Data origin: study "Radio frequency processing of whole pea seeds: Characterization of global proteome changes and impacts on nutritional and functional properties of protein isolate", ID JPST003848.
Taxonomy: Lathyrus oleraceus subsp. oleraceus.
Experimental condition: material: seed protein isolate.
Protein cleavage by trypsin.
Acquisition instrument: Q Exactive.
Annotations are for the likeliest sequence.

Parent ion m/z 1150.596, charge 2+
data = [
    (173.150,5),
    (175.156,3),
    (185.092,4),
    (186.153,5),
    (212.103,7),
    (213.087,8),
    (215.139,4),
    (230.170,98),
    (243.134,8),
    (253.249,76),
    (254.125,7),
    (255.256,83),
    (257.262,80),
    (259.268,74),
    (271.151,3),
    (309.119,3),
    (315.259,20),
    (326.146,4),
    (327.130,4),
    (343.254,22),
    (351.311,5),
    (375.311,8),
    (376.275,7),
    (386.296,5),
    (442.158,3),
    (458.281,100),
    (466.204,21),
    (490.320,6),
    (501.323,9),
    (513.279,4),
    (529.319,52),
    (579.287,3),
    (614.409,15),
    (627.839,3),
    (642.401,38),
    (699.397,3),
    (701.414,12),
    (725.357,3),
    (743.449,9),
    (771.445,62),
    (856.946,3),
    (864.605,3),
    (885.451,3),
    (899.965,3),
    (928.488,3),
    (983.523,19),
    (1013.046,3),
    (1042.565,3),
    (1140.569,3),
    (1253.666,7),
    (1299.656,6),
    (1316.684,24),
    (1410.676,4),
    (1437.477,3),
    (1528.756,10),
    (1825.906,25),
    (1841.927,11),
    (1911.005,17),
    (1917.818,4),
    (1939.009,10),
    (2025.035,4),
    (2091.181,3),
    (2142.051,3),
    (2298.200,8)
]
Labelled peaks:
ion	m/z
b1	343.254
b2	458.281
b3	529.319
b4	642.401
b5	771.445
b7	983.523
b9	1253.666
b15	1825.906
b16	1939.009
y12-H2O	1299.656
a1	315.259
a3	501.323
a4	614.409
a5	743.449
a16	1911.005
int. PDN	327.130
int. NRIE	513.279
int. PDNRIE	725.357
whole tag	230.170
Proposed sequence: [TMT6plex]-LDALEPDNRIESEGGLIET
Confidence: very strong
Mods: a TMT 6/10/11-plex tag on the N-terminus; Elemental formula: C95[13C]4H163N24[15N]O37; Monoisotopic mass: 2299.1746 Da; Backbone bonds with an ion: 9 of 18; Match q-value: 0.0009; Precursor neutral mass: 2299.177 Da; Termini: one end was not made by the enzyme; Order not shown by the fragments: P6-D7, N8-R9, I10-G15, I17-T19